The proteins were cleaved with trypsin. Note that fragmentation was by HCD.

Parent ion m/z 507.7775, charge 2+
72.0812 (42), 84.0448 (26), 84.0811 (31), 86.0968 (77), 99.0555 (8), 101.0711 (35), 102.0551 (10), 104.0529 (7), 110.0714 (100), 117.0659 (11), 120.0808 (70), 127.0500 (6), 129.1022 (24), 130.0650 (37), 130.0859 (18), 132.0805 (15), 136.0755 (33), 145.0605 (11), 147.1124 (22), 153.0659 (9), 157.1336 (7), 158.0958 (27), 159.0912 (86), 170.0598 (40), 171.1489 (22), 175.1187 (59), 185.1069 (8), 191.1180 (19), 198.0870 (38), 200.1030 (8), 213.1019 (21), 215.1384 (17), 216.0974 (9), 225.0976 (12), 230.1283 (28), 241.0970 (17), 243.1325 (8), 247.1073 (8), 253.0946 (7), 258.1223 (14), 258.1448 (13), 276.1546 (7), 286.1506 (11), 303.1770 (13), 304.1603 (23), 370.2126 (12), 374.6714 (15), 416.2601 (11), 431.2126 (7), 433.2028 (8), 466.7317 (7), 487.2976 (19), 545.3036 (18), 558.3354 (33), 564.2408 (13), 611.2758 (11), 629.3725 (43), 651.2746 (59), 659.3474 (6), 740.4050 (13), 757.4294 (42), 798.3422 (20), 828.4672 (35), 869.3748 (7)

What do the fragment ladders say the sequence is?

The precursor's neutral mass is 1013.540 Da, given m/z 507.7775 and charge 2+.

The y-ion series, read from the C-terminus, with a start of 19.018 (water plus a proton):
y1 175.1187: +156.1009 = R
y2 303.1770: +128.0583 = Q
y3 416.2601: +113.0831 = L/I
y4 487.2976: +71.0375 = A
y5 558.3354: +71.0378 = A
y6 629.3725: +71.0371 = A
y7 757.4294: +128.0569 = Q
y8 828.4672: +71.0378 = A
MH+ minus the last y ion: 186.08 = W

The assignment is WAQAAALQR, and calculation gives its mass as 1013.541 Da. These steps cannot tell L from I.

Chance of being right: 99%
Identified fragments: 175.1187: y1, 303.1770: y2, 416.2601: y3, 487.2976: y4, 558.3354: y5, 629.3725: y6, 757.4294: y7, 828.4672: y8, 258.1223: b2, 286.1506: y2-NH3, 740.4050: y7-NH3, 230.1283: a2, 84.0448: immonium Q-NH3, 86.0968: immonium L/I, 101.0711: immonium Q, 159.0912: immonium W
Probable co-eluting peptide: GSAFSMEER [z=2] - 145.0605: b2, 216.0974: b3, 304.1603: y2, 433.2028: y3, 564.2408: y4, 651.2746: y5, 798.3422: y6, 869.3748: y7